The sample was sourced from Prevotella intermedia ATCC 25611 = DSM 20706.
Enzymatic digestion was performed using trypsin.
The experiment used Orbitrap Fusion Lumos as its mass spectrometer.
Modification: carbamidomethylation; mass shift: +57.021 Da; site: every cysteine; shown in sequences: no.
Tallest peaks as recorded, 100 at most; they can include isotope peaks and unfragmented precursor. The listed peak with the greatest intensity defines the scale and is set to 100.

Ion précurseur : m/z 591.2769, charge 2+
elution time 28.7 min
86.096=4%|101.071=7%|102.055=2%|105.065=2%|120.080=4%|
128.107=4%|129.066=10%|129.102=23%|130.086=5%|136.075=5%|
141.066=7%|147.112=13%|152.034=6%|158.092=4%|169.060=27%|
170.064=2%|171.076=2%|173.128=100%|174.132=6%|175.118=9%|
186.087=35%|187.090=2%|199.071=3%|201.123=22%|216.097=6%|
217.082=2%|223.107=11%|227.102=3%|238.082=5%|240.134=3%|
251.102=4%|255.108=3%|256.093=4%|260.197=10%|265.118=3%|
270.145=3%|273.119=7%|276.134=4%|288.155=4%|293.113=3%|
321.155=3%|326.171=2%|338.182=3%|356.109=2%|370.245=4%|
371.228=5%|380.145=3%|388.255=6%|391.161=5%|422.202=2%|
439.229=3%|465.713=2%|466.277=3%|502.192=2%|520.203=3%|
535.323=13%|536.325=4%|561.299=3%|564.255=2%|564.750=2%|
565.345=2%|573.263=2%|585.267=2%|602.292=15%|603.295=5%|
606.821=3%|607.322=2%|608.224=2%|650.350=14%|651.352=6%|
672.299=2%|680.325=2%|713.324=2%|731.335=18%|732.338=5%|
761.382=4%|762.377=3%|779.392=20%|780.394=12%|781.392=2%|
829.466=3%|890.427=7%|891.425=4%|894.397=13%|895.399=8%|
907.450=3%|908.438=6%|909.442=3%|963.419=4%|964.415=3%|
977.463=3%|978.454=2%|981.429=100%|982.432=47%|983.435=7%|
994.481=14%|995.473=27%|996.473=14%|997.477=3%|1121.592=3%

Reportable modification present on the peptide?
No, none.

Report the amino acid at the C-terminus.
Arginine [R].

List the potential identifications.
TVSYEYTYR
Conf.: very high

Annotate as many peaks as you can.
175.118 y1, 338.182 y2, 439.229 y3, 602.292 y4, 731.335 y5, 894.397 y6, 981.429 y7, 201.123 b2, 288.155 b3, 158.092 y1-17, 321.155 y2-17, 422.202 y3-17, 585.267 y4-17, 713.324 y5-18, 963.419 y7-18, 270.145 b3-18, 173.128 a2, 223.107 int SY-28, 251.102 int SY, 265.118 int YT, 293.113 int YE, 380.145 int SYE, 102.055 imm(E), 136.075 imm(Y), 174.132 a2 M+1, 603.295 y4 M+1, 732.338 y5 M+1, 895.399 y6 M+1, 964.415 y7-18 M+1, 982.432 y7 M+1, 983.435 y7 M+2
Probably co-isolated: GQSQEDFQLK, charge 2, m/z 590.29; its peaks: 147.112 y1, 186.087 b2, 260.197 y2, 273.119 b3, 388.255 y3, 535.323 y4, 650.350 y5, 779.392 y6, 907.450 y7, 994.481 y8